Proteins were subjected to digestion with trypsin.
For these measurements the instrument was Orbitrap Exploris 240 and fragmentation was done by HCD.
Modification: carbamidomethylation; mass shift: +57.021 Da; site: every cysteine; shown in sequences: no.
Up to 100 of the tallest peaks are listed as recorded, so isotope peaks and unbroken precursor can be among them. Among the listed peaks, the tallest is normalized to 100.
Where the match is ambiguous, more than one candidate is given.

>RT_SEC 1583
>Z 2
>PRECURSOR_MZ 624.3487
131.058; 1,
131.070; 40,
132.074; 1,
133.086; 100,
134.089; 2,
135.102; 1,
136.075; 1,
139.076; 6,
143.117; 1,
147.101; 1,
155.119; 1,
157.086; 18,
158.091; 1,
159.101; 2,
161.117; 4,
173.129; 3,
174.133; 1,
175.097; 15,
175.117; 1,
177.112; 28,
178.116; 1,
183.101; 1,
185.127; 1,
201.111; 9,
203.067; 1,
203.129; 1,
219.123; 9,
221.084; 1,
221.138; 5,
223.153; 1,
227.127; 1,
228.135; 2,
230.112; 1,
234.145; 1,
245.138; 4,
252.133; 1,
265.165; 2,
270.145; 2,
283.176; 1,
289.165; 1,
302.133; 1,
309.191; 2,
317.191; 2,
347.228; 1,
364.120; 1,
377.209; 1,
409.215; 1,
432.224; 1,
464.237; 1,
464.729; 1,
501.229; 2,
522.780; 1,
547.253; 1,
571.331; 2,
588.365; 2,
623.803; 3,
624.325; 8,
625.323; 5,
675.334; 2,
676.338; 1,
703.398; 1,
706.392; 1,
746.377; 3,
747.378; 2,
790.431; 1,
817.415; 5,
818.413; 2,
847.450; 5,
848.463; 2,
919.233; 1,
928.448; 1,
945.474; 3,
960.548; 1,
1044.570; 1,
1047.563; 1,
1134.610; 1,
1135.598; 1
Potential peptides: {"LSSLGSDLGASIK": 0.90}
PTMs: none; Molecular formula: C53H94N14O20; Error: +4.8 ppm; Bonds covered: 8 of 12; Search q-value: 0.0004; Measured neutral mass: 1246.683 Da
Ion assignments:
a2: 173.129
a2 isotope: 174.133
b3-H2O: 270.145
y3: 347.228
y6: 588.365
y7: 703.398
y8: 790.431
y9: 847.450
y10: 960.548
y11: 1047.563
y12: 1134.610
Another precursor seems to contribute: SDVQAAKDDAAR, 2+, precursor 623.80. Ions: y1 175.117, b2 203.067, b3 302.133, y3 317.191, b5 501.229, y7 746.377, y8 817.415, y9 945.474